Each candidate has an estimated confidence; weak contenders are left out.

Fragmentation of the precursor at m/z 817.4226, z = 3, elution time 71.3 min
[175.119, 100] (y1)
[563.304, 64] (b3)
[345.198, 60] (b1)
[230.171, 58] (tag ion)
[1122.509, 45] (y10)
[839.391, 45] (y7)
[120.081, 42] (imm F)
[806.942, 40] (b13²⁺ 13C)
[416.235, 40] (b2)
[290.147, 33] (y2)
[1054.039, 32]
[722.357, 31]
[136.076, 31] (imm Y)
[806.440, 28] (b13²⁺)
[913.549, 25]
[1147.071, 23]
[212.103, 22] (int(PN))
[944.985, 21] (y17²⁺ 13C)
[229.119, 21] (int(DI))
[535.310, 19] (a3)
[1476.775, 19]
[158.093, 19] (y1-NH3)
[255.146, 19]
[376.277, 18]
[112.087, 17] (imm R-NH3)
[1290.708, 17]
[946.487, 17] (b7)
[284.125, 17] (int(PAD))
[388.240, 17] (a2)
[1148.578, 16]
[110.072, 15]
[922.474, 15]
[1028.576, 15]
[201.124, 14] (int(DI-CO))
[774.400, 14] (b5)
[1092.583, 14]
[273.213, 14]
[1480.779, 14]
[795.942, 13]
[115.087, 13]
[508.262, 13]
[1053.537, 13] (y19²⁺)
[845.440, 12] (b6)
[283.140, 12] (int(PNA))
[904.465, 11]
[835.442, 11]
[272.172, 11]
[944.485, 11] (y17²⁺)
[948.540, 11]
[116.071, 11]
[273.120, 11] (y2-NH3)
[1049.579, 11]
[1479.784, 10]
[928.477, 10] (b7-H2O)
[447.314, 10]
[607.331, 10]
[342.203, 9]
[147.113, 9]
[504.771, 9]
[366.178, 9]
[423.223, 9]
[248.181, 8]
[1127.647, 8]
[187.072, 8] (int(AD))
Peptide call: [TMT6plex]-DAFPNATIIRPADIYGSEDR
Certainty: 99%
Calculated mass: 2449.2440 Da; Precursor mass error: +0.8 ppm; Matched intensity: 64%; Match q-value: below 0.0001; Neutral mass: 2449.246 Da

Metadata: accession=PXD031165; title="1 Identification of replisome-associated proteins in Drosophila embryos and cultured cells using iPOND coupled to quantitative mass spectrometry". Source species: Drosophila melanogaster. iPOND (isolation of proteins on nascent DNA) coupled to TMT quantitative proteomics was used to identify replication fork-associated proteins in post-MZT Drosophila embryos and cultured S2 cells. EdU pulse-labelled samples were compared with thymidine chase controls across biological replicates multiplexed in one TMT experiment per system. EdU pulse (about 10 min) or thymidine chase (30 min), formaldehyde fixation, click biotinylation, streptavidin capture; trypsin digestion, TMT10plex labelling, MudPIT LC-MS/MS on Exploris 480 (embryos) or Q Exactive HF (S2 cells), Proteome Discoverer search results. Recorded for this sample: extract: iPOND streptavidin pull-down of EdU-labelled nascent chromatin; multiplexed conditions: EdU pulse and thymidine chase replicates. Enzyme: trypsin. Fragmentation | HCD.